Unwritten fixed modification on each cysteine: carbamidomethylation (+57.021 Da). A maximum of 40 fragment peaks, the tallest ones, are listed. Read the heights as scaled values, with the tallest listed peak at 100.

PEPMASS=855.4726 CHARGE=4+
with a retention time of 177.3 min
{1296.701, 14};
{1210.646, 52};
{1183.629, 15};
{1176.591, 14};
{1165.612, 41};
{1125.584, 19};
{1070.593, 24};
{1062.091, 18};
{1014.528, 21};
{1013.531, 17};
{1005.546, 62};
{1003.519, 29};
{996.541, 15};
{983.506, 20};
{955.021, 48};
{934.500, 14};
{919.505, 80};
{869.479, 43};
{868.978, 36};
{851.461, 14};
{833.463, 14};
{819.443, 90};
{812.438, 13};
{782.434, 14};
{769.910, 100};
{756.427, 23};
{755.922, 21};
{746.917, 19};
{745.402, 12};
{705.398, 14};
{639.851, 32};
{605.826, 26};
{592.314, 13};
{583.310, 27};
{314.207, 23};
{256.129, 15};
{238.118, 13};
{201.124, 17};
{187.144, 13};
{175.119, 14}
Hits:
#1 IPINISETDLSLLTATVVPPSGREEPCLLKR [strong, 90%]
PTMs: only the fixed ones
Theoretical neutral mass: 3417.8541 Da
Bonds covered: 10 of 30
From protein: Filamin-A (FLNA, P21333)
Residues: 1971-2001
Neutral mass: 3417.861 Da
Residues whose order the peaks leave open: I1-D9, L10-S11, P19-K30
Matched peaks: y1 175.119, y13++ 769.910, y14++ 819.443, y15++ 868.978, y16++ 919.505, y17++ 955.021, y18++ 1005.546, y19++ 1062.091, b9 983.506, b11 1183.629, b12 1296.701, y9-NH3++ 592.314, y18-H2O++ 996.541, b11-H2O 1165.612, internal-IS 201.124, internal-LSL 314.207, y15++ isotope 869.479

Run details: Sample species: Homo sapiens. Experimental condition: material: prostate tissue, FFPE radical prostatectomy; extract: whole cell protein extract, FASP digest; method: super-SILAC spike-in, SAX fractionation, Q Exactive. Peptides were fragmented with HCD.